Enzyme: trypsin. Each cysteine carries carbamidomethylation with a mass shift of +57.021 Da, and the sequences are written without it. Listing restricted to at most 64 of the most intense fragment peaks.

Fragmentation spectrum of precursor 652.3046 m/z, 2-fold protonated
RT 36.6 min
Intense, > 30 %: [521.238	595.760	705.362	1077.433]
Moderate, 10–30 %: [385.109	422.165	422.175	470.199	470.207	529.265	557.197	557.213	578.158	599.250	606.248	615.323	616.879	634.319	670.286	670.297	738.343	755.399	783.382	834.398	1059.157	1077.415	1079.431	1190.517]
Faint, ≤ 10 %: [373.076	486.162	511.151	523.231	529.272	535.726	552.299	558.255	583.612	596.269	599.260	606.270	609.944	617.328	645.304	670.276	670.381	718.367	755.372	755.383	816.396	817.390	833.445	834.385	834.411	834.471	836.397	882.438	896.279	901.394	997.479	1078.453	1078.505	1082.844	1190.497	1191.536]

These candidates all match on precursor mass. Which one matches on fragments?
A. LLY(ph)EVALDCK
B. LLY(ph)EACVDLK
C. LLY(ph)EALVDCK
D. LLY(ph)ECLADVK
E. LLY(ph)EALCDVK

Option C, LLY(ph)EALVDCK.

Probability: 99%
Matched peaks: 1077.433 is y8; 705.362 is y6; 595.760 is y9^2+; 521.238 is y4; 634.319 is y5; 557.197 is int LY(ph)EA; 670.286 is b5; 470.207 is b3; 783.382 is b6; 599.250 is b4; 834.398 is y7; 422.165 is y3; 1190.517 is y9; 882.438 is b7; 486.162 is int LY(ph)E; 755.372 is a6; 816.396 is y7-H2O; 997.479 is b8; 817.390 is y7-NH3